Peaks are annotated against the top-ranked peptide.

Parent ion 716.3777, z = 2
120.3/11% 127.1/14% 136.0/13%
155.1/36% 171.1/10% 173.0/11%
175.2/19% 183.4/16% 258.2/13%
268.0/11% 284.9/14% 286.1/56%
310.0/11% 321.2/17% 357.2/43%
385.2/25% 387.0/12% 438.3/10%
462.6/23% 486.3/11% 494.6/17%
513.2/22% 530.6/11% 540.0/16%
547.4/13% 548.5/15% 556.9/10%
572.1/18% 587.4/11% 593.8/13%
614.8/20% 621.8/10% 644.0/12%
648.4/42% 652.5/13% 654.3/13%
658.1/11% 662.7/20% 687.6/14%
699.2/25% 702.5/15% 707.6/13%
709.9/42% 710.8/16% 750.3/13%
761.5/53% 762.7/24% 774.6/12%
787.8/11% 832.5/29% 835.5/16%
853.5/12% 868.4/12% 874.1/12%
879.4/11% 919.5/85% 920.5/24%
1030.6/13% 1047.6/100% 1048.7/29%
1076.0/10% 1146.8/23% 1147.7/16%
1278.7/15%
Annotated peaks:
y1 +R: 175.2
y4 +QML: 547.4
y5 +T: 648.4
y6 +I: 761.5
y7 +A: 832.5
y8 +S: 919.5
y9 +Q: 1047.6
y10 +V: 1146.8
b2 +GP: 155.1
b3 +M: 286.1
b4 +V: 385.2
b5 +Q: 513.2
b7-NH3: 654.3
b9-NH3: 868.4
a2: 127.1
a3: 258.2
a4: 357.2
precursor-H2O++: 707.6
y6 iso1: 762.7
y8 iso1: 920.5
y9 iso1: 1048.7
y10 iso1: 1147.7
Best match: GPMVQSAITQMLR, 0.99
Molecular formula: C60H106N18O18S2 | Theoretical neutral mass: 1430.7374 Da | Mass error: +2.4 ppm | Measured neutral mass: 1430.741 Da | Order not shown by the fragments: G1-P2, Q10-L12

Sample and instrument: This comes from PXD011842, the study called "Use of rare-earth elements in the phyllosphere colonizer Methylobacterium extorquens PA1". In terms of species, the sample is from Methylorubrum extorquens PA1. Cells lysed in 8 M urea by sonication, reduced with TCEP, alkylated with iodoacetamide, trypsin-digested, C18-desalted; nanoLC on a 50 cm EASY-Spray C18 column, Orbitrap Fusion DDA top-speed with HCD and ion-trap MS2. Sample details: strain: PA1; material: bacterial cells; setting: in planta (Arabidopsis thaliana phyllosphere). Digest: trypsin. Spectra from Orbitrap Fusion, fragmentation method HCD. MS2 resolution: low (0.5 m/z tolerance).